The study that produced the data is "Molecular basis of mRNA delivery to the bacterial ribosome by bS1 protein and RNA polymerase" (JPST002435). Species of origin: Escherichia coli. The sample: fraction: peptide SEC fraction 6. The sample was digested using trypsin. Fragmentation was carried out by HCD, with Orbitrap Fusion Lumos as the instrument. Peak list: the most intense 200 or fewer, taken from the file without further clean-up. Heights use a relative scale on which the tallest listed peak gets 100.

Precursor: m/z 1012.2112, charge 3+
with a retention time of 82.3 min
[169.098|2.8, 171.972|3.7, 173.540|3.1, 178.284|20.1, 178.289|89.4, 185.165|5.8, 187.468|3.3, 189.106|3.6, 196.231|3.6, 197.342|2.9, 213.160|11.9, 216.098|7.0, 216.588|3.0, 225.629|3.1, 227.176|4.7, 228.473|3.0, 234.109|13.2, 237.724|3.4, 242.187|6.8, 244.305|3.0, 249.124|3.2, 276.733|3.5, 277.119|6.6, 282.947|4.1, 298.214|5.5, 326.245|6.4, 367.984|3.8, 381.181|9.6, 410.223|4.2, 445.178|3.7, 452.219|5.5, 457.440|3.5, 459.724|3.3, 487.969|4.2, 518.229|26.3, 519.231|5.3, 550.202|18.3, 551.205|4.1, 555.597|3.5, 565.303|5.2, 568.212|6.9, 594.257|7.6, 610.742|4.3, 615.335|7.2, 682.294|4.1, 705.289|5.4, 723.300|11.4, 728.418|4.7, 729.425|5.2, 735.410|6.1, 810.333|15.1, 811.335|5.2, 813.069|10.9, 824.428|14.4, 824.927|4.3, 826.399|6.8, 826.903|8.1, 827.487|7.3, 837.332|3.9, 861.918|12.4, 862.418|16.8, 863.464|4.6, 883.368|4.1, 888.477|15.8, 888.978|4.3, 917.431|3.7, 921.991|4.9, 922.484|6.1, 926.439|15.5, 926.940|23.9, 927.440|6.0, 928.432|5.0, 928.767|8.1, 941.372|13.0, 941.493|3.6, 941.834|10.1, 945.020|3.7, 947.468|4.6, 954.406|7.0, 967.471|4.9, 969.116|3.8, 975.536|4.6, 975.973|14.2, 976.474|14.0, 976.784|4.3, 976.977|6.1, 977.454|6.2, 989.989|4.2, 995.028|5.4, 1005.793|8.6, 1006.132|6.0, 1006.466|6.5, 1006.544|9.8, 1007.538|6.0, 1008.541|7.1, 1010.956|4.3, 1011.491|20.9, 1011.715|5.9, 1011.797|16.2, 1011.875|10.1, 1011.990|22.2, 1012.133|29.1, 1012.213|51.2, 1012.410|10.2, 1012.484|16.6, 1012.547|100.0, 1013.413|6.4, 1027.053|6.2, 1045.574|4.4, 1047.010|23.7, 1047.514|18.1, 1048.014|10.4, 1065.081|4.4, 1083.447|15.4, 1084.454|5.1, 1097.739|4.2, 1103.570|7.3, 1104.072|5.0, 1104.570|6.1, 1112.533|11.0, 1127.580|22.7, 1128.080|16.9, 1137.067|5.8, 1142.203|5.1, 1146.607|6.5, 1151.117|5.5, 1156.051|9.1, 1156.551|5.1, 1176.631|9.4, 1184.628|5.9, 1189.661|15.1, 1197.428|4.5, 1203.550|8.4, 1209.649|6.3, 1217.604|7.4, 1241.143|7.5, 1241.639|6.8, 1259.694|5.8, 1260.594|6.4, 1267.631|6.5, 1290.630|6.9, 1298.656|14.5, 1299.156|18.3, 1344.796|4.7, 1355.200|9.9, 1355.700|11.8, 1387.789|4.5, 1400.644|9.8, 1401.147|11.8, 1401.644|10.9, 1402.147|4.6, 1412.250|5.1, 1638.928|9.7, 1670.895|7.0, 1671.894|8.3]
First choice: VLLLDNLSDYIKPGMSVEAIQGIIASM(ox)K
Est. probability: 99%
Next best: none close
Modifications: oxidation on M27
Formula: C135H228N32O42S2
Calculated monoisotopic mass: 3033.6130 Da
Error: -0.4 ppm
Share of listed intensity explained: 29%
Bond coverage: 14 of 27
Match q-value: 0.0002
Species: Escherichia coli
Measured neutral mass: 3033.612 Da
Stretches of unproven order: V1-L2, N6-L7, S8-Y10, P13-V17, E18-I20, G22-I23, S26-K28
Fragment assignments: y3 381.181, y4 452.219, y5 565.303, y7 735.410, y8 863.464, y11 1176.631, y16++ 824.428, y17++ 888.477, y18++ 945.020, y21++ 1127.580, y23++ 1241.143, y24++ 1298.656, y25++ 1355.200, y26+++ 941.493, b2 213.160, b3 326.245, b10 1146.607, b11 1259.694, b12 1387.789, y2-NH3 277.119, a2 185.165, parent-NH3+++ 1006.544, parent+++ 1012.213, internal IIA 298.214, y16++ isotope 824.927, y17++ isotope 888.978, y26+++ isotope 941.834, parent+++ isotope 1012.547, y21++ isotope 1128.080, y23++ isotope 1241.639, y24++ isotope 1299.156, y25++ isotope 1355.700